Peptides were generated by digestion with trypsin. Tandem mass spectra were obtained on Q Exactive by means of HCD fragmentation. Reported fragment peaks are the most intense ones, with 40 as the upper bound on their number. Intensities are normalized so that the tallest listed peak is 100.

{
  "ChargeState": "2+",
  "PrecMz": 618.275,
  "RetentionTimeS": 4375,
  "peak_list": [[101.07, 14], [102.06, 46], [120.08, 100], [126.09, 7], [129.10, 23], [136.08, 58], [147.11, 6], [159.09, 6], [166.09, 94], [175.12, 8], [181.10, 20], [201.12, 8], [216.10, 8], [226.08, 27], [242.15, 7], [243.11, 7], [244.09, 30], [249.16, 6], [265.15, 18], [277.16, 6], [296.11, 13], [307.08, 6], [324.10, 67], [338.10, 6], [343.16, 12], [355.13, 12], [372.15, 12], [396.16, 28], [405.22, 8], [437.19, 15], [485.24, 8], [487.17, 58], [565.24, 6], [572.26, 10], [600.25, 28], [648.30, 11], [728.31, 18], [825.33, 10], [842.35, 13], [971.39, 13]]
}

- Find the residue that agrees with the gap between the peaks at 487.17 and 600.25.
  Spacing 113.08 -> leucine or isoleucine (L/I), residue mass 113.08.

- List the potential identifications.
  YC[Carbamidomethyl]YLQNEVF
Match confidence: very high
Other possibilities: none

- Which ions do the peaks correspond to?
  Imm-Q = 101.07; Imm-E = 102.06; Imm-F = 120.08; Imm-Y = 136.08; y1 = 166.09; int NE-CO = 216.10; int NE-H2O = 226.08; int LQ = 242.15; int QN = 243.11; int NE = 244.09; int YL-CO = 249.16; y2 = 265.15; int YL = 277.16; a2 = 296.11; b2 = 324.10; int NEV = 343.16; int QNE = 372.15; int YLQ = 405.22; int C[Carbamidomethyl]YL = 437.19; int LQNE = 485.24; b3 = 487.17; int C[Carbamidomethyl]YLQ = 565.24; a4 = 572.26; b4 = 600.25; b5 = 728.31; b6-NH3 = 825.33; b6 = 842.35; b7 = 971.39

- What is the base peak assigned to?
  The m/z 120.08 peak is Imm-F, meaning the immonium ion of phenylalanine.

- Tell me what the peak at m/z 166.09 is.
  The peak at m/z 166.09 is y1: the last residue (F), charge 1+.

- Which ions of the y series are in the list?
  y1 and y2.

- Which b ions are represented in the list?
  b2, b3, b4, b5, b6 and b7.